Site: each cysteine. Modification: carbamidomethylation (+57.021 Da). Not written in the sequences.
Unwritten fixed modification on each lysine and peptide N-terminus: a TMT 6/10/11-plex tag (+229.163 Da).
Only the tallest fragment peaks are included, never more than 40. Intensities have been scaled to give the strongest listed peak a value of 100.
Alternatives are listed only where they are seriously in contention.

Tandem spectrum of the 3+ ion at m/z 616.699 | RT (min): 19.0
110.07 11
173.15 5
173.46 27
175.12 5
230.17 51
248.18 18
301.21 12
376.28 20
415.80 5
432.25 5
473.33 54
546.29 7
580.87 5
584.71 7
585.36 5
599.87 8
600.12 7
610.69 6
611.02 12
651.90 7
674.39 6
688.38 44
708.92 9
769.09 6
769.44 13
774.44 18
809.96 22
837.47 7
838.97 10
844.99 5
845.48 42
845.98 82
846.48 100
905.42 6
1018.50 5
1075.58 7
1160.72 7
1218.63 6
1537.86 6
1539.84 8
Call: AMNAAGCLKPK
Match confidence: 0.99
Lower-ranked matches: none in contention
Modified residues: only the fixed ones
Chemical formula: C72[13C]12H145N18[15N]3O20S2
Intensity explained: 40%
Source protein: Adenylate kinase 9 (AK9, Q5TCS8)
Species: Homo sapiens
Observed mass: 1847.075 Da
Fragment ions:
376.28: y(1)
473.33: y(2)
415.80: y(3)^2
1160.72: y(6)
580.87: y(6)^2
651.90: y(8)^2
708.92: y(9)^2
774.44: y(10)^2
301.21: b(1)
432.25: b(2)
546.29: b(3)
905.42: b(7)
1018.50: b(8)
688.38: b(9)^2
610.69: precursor-H2O^3
611.02: precursor-NH3^3
230.17: tag ion

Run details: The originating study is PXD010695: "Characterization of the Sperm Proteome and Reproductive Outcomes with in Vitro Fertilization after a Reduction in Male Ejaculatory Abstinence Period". The sample under study is from Homo sapiens. Conditions of this sample: material: sperm from semen; clinical group: normal. Enzyme: trypsin. Instrument: Orbitrap Fusion, HCD.